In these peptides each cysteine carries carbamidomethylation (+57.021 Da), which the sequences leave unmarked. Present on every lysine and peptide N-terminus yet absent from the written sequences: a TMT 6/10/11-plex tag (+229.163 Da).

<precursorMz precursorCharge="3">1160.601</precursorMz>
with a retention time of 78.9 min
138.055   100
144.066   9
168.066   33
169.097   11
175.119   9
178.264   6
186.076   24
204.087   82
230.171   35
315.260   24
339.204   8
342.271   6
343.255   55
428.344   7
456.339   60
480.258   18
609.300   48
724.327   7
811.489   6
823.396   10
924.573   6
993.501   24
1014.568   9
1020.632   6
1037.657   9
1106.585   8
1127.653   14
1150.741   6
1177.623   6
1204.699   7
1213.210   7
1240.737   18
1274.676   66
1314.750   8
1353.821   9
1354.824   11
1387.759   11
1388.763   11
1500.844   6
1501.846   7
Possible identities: none found
Precursor neutral mass: 3478.781 Da

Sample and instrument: The sample was sourced from Cricetulus griseus. The sample: tmt channels: CHO-K1-IgG cells, CHL-YN-IgG cells, lung tissue (triplicates); fraction: 24. The digest was prepared with trypsin. Acquisition details: instrument Orbitrap Fusion Lumos, fragmentation HCD.